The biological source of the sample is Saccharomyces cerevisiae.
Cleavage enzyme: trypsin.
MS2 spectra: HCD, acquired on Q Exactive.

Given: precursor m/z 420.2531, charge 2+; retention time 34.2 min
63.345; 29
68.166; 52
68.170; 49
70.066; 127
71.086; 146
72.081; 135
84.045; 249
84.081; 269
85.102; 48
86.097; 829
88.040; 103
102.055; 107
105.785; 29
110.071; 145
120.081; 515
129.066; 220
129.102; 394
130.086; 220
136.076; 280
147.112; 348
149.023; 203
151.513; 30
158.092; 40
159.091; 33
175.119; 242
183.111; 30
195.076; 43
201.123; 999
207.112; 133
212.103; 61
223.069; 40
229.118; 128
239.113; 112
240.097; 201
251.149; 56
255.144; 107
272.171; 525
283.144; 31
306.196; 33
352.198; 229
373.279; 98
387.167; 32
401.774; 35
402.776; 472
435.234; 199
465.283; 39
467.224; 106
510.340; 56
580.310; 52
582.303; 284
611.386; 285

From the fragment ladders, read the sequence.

The precursor at m/z 420.2531 with charge 2+ has a neutral mass of 838.492 Da.

y ions, from the C-terminus, starting at water plus a proton (19.018):
y1 147.112: +128.094 = K
y3 373.279: +226.167 = possibly L/I + L/I
y4 510.340: +137.061 = H
y5 611.386: +101.046 = T
From the last y ion to the intact peptide (MH+): 228.11 = perhaps D + L/I, or E + V, or M + P (order unknown)

We read the b series from the N-terminus, starting from a proton (1.007):
b2 229.118: +228.111 = perhaps D + L/I, or E + V, or M + P (order unknown)
b4 467.224: +238.106 = perhaps H + T (order unknown)
b5 580.310: +113.086 = L/I
The whole peptide (MH+ - H2O) lies 241.18 above the last b ion, matching perhaps K + L/I (order unknown)

b 580.310 plus y 147.112 differs from the neutral mass plus two protons by 113.08 = L/I

Result: <gap 228.111>THLLK, incomplete where a mass is shown. Mass does not tell L from I, so L stands for either.

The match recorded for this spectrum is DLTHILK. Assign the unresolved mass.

228.111 Da is DL, whose residues add up to 228.111.
Total: 838.491 Da calculated, 838.492 Da from the precursor.

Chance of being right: 0.95
Fragment assignments: 84.081 Imm-K-NH3; 86.097 Imm-L/I; 88.040 a1; 110.071 Imm-H; 129.102 y1-H2O; 130.086 y1-NH3; 147.112 y1; 201.123 a2; 229.118 b2; 306.196 y5²⁺; 352.198 internal LTH; 373.279 y3; 465.283 internal LTHI; 467.224 b4; 510.340 y4; 580.310 b5; 611.386 y5